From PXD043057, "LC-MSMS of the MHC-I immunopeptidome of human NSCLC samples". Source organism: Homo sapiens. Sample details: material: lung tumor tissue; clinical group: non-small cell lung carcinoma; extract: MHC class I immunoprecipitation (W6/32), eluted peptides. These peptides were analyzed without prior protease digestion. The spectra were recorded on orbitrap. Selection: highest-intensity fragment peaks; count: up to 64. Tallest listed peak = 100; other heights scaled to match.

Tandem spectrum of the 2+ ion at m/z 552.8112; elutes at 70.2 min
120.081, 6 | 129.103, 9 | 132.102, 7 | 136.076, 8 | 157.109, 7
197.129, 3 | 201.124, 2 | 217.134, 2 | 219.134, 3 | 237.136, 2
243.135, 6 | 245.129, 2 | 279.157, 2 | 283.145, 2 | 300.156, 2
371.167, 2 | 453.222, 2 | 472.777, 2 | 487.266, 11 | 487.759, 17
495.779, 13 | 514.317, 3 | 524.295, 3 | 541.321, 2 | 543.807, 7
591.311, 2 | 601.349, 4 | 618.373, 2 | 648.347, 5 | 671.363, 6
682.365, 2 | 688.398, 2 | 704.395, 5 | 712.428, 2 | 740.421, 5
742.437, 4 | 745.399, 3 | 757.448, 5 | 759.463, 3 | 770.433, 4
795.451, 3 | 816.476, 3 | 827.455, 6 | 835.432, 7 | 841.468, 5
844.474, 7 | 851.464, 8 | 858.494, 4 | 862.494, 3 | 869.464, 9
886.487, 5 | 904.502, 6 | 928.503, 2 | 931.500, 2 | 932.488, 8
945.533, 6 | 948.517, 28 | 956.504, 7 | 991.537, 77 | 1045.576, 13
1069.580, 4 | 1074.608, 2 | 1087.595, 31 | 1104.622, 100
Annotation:
  120.081 imm F
  132.102 y1+
  201.124 y2-H2O+
  219.134 y2+
  237.136 b2-NH3+
  487.266 b8++
  514.317 b4+
  543.807 precursor-H2O++
  591.311 y5+
  601.349 b5+
  704.395 y6+
  740.421 b6-NH3+
  757.448 b6+
  851.464 y7+
  858.494 a7+
  869.464 b7-NH3+
  886.487 b7+
  948.517 y8+
  956.504 b8-NH3+
  1104.622 precursor+
Proposed peptide: RPFLSRESL
How sure: secure, 99%
Close rivals: none found
Modified residues: none
Monoisotopic mass: 1103.6087 Da
Mass error: -0.8 ppm
Bond coverage: 8 of 8
Measured neutral mass: 1103.608 Da